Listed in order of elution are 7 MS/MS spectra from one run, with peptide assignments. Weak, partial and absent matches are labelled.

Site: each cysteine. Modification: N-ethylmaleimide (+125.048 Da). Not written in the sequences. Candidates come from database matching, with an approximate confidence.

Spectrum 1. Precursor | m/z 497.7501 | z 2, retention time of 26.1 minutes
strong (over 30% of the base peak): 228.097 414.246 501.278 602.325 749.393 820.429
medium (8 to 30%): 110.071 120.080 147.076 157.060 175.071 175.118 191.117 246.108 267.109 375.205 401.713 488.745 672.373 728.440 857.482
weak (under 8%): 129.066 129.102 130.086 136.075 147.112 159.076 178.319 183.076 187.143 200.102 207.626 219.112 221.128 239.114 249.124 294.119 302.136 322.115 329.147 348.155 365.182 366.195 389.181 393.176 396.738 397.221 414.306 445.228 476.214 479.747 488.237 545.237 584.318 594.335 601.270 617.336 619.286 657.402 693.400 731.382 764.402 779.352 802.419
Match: SSAFTSPAAR [0.99]
Fragment ions:
- 120.080: imm. F
- 147.076: a2
- 157.060: b2-H2O
- 159.076: internal-SA
- 175.071: b2
- 175.118: y1
- 191.117: internal-AF-CO
- 219.112: internal-AF
- 221.128: internal-FT-CO
- 228.097: b3-H2O
- 246.108: b3
- 249.124: internal-FT
- 365.182: a4
- 366.195: y7-H2O 2+
- 393.176: b4
- 397.221: y4-NH3
- 401.713: y8-H2O 2+
- 414.246: y4
- 445.228: y9-H2O 2+
- 476.214: b5-H2O
- 488.745: parent-H2O 2+
- 501.278: y5
- 584.318: y6-H2O
- 602.325: y6
- 731.382: y7-H2O
- 749.393: y7
- 802.419: y8-H2O
- 820.429: y8

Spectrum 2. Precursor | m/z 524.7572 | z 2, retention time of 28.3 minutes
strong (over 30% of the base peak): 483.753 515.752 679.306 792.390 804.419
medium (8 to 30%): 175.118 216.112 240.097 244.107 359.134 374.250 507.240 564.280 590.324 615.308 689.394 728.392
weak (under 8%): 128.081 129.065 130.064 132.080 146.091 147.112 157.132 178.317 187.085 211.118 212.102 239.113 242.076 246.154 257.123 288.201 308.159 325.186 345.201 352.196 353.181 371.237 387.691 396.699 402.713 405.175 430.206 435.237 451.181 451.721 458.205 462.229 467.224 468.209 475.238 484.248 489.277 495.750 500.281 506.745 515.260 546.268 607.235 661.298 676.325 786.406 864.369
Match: QQLDEM[Oxidation]IR [0.99]
Fragment ions:
- 175.118: y1
- 239.113: b2-H2O
- 240.097: b2-NH3
- 257.123: b2
- 288.201: y2
- 352.196: b3-H2O
- 353.181: b3-NH3
- 371.237: y3-CH4SO
- 387.691: y6-H2O 2+
- 396.699: y6 2+
- 435.237: y3
- 451.721: y7-H2O 2+
- 467.224: b4-H2O
- 468.209: b4-NH3
- 500.281: y4-CH4SO
- 515.752: parent-H2O 2+
- 546.268: y4-H2O
- 564.280: y4
- 615.308: y5-CH4SO
- 661.298: y5-H2O
- 679.306: y5
- 728.392: y6-CH4SO
- 792.390: y6

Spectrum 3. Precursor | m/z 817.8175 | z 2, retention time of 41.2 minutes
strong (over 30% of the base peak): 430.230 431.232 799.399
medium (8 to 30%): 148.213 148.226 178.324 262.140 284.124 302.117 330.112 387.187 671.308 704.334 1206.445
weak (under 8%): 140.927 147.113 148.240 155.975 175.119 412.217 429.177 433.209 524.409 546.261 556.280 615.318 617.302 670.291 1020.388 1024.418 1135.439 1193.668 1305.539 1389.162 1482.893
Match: TCVADESAENCDK [0.99]
Fragment ions:
- 147.113: y1
- 262.140: y2
- 302.117: a2
- 330.112: b2
- 429.177: b3
- 1020.388: y8
- 1135.439: y9
- 1206.445: y10
- 1305.539: y11

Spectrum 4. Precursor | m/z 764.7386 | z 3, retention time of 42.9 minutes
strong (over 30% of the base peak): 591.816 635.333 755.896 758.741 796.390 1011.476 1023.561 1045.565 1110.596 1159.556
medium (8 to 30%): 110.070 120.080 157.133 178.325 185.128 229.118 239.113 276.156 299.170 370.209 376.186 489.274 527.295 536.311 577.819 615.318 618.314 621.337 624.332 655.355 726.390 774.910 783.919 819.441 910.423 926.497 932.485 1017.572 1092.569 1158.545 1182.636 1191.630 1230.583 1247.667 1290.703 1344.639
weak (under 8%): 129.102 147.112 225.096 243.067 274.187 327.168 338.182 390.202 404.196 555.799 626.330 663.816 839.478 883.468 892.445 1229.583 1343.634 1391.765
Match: RLSVSTNSSLHSPSLAGAPASPR [0.90]
Fragment ions:
- 110.070: imm. H
- 157.133: internal-LA-CO
- 185.128: internal-LA
- 327.168: internal-APAS
- 338.182: internal-SLH
- 527.295: y5
- 555.799: y12 2+
- 591.816: b11 2+
- 615.318: y13-H2O 2+
- 624.332: y13 2+
- 626.330: b12-H2O 2+
- 635.333: b12 2+
- 655.355: y7
- 726.390: y8
- 758.741: parent-H2O 3+
- 774.910: b15-H2O 2+
- 783.919: b15 2+
- 819.441: b16 2+
- 839.478: y9
- 883.468: b18 2+
- 926.497: y10
- 932.485: b9
- 1017.572: a10
- 1023.561: y11
- 1045.565: b10
- 1092.569: y12-H2O
- 1110.596: y12
- 1182.636: b11
- 1247.667: y13

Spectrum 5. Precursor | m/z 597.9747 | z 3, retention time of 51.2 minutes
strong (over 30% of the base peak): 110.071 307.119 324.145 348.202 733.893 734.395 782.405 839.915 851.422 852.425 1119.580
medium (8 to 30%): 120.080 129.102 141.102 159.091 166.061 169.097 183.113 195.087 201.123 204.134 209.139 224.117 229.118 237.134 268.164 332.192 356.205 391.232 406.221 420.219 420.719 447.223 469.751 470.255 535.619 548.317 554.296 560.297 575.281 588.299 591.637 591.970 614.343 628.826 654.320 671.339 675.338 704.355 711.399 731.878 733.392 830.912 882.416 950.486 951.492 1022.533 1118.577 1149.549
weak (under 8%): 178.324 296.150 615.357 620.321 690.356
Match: LDTLSIHDDAPPEQLK [0.90]
Fragment ions:
- 110.071: imm. H
- 129.102: y1-H2O
- 201.123: a2
- 229.118: b2
- 356.205: y6 2+
- 575.281: y10 2+
- 591.970: parent-H2O 3+
- 614.343: y5
- 675.338: y12 2+
- 711.399: y6
- 731.878: y13 2+
- 782.405: y14 2+
- 830.912: y15-H2O 2+
- 839.915: y15 2+
- 1149.549: y10
Likely co-fragmented peptide: WHPLHPAVFGTVDGAGK (3+, m/z 596.98): y2 204.134, b2 324.145, y4 332.192, b5 671.339, y8 704.355, y9 851.422, y10 950.486, y12 1118.577

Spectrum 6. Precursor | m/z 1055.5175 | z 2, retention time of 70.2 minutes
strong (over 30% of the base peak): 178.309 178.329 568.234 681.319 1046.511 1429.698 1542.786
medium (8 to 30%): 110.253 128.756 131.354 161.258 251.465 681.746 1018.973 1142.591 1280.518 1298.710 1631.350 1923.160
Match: ETAEHIMGVMIESHLVEGK [0.60]; else another sequence or form [0.40]
Fragment ions:
- 568.234: b5
- 681.319: b6
- 1046.511: parent-H2O 2+
- 1142.591: y10
- 1429.698: y13
- 1542.786: y14

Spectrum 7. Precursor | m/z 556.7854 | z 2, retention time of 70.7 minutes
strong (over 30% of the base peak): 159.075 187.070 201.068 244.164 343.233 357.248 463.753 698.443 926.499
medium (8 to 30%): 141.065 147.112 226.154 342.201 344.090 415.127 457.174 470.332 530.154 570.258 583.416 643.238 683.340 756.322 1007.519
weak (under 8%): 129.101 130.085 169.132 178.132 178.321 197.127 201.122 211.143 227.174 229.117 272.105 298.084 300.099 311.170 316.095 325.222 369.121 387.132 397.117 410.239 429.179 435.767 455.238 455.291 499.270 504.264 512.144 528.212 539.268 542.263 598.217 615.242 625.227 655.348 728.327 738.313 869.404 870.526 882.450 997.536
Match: DACDIILPK [0.99]
Fragment ions:
- 129.101: y1-H2O
- 130.085: y1-NH3
- 147.112: y1
- 159.075: a2
- 187.070: b2
- 201.122: internal-DI-CO
- 211.143: internal-LP
- 226.154: y2-H2O
- 227.174: internal-II
- 229.117: internal-DI
- 244.164: y2
- 272.105: internal-AC-CO
- 300.099: internal-AC
- 316.095: internal-CD-CO
- 342.201: internal-DII
- 344.090: internal-CD
- 357.248: y3
- 387.132: a3
- 397.117: b3-H2O
- 415.127: b3
- 455.238: y7-NH3 2+
- 457.174: internal-CDI
- 463.753: y7 2+
- 470.332: y4
- 499.270: y8 2+
- 512.144: b4-H2O
- 528.212: internal-ACDI
- 530.154: b4
- 570.258: internal-CDII
- 583.416: y5
- 615.242: a5
- 625.227: b5-H2O
- 643.238: b5
- 698.443: y6
- 728.327: a6
- 738.313: b6-H2O
- 756.322: b6
- 869.404: b7
- 926.499: y7
- 997.536: y8

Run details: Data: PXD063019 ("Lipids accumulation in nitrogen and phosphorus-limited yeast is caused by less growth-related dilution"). Species listed for the study: Yarrowia lipolytica and Rhodotorula toruloides. Cryomilled cells lysed in SDS, reduced, NEM-alkylated, methanol-chloroform precipitated, UPS2 spiked, LysC/trypsin digested, medium-pH reverse-phase fractionated into 24 fractions; label-free DDA on nLC-1200 with Orbitrap Fusion Lumos, 90-min gradient. Experimental condition: strain: IFO0880; material: cells; method: label-free data-dependent acquisition, Orbitrap Fusion Lumos. The proteins underwent trypsin digestion. Ions fragmented via HCD.